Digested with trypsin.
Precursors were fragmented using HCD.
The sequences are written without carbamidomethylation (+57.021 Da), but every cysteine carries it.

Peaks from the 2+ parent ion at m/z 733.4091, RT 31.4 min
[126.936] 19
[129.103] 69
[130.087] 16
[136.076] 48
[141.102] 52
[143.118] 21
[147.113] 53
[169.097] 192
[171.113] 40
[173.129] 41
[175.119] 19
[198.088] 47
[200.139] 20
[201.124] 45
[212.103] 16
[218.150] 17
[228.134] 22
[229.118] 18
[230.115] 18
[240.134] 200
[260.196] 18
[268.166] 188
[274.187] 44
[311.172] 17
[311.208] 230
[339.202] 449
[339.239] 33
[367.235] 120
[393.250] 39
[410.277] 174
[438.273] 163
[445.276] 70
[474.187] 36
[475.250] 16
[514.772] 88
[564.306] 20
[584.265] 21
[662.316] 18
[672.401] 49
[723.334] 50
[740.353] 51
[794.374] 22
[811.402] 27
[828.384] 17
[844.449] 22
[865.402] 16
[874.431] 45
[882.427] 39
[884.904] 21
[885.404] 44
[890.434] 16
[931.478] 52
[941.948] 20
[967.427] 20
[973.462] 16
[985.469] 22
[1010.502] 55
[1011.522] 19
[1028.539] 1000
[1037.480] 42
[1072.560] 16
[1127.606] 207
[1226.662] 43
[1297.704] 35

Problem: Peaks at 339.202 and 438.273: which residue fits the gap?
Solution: The interval measures 99.071 and matches valine (V), residue mass 99.068.

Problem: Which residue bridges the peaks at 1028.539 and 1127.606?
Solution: The gap comes to 99.067. The residue that fits is valine (V), residue mass 99.068.

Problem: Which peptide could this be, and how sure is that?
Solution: APAVVPSGDNIGVAAK [high, 90%]

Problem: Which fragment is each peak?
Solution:
y1 147.11
y2 218.15
y5 445.28
y7 672.40
y9 844.45
y10 931.48
y11 1028.54
y11 2+ 514.77
y12 1127.61
y12 2+ 564.31
y13 1226.66
y14 1297.70
b2 169.10
b3 240.13
b4 339.20
b5 438.27
y1-H2O 129.10
y1-NH3 130.09
y2-H2O 200.14
y2-NH3 201.12
y11-NH3 1011.52
b10-H2O 890.43
a2 141.10
a4 311.21
a5 410.28
internal-AV-CO 143.12
internal-AV 171.11
internal-NI 228.13
internal-PAV 268.17
internal-PAVV 367.24
internal-PSGDNI 584.27

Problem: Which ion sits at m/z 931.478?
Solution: The signal at m/z 931.478 is annotated y10: the last 10 residues (SGDNIGVAAK), charge 1+.

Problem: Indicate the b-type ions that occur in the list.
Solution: b2, b3, b4 and b5.

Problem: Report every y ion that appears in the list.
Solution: y1, y2, y5, y7, y9, y10, y11, y12, y13 and y14.